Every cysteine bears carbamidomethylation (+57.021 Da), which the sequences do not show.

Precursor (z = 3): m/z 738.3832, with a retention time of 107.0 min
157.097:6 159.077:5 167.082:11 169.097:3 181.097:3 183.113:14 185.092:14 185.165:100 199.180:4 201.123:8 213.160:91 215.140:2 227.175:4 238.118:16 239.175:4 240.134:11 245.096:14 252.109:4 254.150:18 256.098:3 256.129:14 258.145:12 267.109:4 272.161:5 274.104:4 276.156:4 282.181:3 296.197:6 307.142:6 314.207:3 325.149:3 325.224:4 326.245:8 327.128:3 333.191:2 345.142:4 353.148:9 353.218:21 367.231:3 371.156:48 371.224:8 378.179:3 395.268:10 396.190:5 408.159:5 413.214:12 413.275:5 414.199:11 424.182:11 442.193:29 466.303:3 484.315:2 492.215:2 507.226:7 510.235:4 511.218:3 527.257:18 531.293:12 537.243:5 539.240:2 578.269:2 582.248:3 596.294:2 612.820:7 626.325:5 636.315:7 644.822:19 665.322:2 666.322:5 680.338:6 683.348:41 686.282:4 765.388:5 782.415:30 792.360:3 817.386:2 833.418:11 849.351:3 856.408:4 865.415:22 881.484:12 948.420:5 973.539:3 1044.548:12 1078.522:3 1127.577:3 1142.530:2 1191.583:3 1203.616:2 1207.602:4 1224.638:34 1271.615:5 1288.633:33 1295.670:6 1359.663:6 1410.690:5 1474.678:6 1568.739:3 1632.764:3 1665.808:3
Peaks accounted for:
ion	m/z
y2+ +EK	276.156
y3+ +H	413.214
y4+ +N	527.257
y5+ +V	626.325
y6+ +G	683.348
y7+ +V	782.415
y8+ +V	881.484
y9+ +Y	1044.548
y10+ +M(+15.99)	1191.583
y10++	596.294
y11+ +P	1288.633
y11++	644.822
y12+ +A	1359.663
y12++	680.338
y15+ +SAD	1632.764
y16++ +P	865.415
b2+ +VI	213.160
b3+ +I	326.245
b4+ +S	413.275
b5+ +A	484.315
y2-H2O+	258.145
y3-NH3+	396.190
y4-NH3+	510.235
y6-NH3+	666.322
y7-NH3+	765.388
y10-CH4SO+	1127.577
y11-CH4SO+	1224.638
y11-NH3+	1271.615
y11-CH4SO++	612.820
y12-CH4SO+	1295.670
y16-CH4SO++	833.418
y16-H2O++	856.408
b4-H2O+	395.268
b5-H2O+	466.303
a2+	185.165
internal VG	157.097
internal SA	159.077
internal PS-H2O	167.082
internal AP	169.097
internal IS-H2O	183.113
internal PS	185.092
internal II-CO	199.180
internal IS	201.123
internal II	227.175
internal SAP-H2O	238.118
internal PM(+15.99)	245.096
internal NH	252.109
internal ISA-H2O	254.150
internal SAP	256.129
internal HE	267.109
internal ISA	272.161
internal SAD	274.104
internal IIS-H2O	296.197
internal IIS	314.207
internal SADA	345.142
internal PSAD	371.156
internal PM(+15.99)Y	408.159
internal PSADA	442.193
internal PM(+15.99)YV	507.226
Shortlist:
#1 VIISAPSADAPM(+15.99)YVVGVNHEK, 99%
Chemical formula: C98H157N25O31S; Calculated monoisotopic mass: 2212.1198 Da; Intensity explained: 80%; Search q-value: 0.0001; Observed mass: 2212.128 Da

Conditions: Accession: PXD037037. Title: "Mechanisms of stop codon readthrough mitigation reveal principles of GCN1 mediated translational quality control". The study's record names Caenorhabditis elegans and Homo sapiens. The digest was prepared with trypsin. Fragmentation was carried out by HCD, with Q Exactive HF as the instrument.